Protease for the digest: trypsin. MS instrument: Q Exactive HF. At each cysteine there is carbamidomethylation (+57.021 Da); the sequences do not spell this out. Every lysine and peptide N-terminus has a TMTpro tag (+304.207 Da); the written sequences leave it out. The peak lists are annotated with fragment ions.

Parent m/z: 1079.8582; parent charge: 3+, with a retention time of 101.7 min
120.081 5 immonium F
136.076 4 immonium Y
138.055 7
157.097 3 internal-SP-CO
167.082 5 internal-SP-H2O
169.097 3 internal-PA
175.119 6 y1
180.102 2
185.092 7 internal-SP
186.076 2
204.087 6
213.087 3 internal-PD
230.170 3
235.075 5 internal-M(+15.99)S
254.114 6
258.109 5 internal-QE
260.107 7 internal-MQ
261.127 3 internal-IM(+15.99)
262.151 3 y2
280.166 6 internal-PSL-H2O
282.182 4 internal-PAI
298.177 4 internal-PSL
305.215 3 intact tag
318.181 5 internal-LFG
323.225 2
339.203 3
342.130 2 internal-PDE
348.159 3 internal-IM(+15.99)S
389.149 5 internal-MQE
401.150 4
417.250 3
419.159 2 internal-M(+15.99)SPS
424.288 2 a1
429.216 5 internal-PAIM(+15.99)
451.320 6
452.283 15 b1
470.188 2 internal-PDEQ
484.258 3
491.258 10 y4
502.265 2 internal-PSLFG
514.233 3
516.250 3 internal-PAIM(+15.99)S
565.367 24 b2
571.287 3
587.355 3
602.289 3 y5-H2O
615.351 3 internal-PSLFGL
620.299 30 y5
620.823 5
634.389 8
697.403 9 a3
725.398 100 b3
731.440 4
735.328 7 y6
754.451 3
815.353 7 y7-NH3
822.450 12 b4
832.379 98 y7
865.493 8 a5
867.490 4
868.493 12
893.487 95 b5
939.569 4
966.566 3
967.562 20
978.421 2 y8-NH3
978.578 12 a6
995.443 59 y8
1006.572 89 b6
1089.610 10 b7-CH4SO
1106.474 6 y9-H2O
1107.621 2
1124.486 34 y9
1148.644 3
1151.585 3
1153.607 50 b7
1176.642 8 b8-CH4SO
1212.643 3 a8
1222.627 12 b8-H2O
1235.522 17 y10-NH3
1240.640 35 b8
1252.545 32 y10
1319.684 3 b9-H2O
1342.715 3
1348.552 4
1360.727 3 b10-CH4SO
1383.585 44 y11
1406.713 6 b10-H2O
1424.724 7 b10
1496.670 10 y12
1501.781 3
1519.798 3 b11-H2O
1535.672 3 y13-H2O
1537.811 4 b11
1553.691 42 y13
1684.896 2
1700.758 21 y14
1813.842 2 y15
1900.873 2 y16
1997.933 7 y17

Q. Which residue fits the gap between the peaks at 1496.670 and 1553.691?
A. The difference is 57.021, which corresponds to glycine (G), residue mass 57.021.

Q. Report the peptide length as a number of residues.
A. Its length is 25 residues.

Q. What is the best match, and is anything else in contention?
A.
- FLCPAIM(+15.99)SPSLFGLMQEYPDEQTSR (prob. 99%)

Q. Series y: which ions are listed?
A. y1, y2, y4, y5, y6, y7, y8, y9, y10, y11, y12, y13, y14, y15, y16 and y17.

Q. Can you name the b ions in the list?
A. b1, b2, b3, b4, b5, b6, b7, b8, b10 and b11.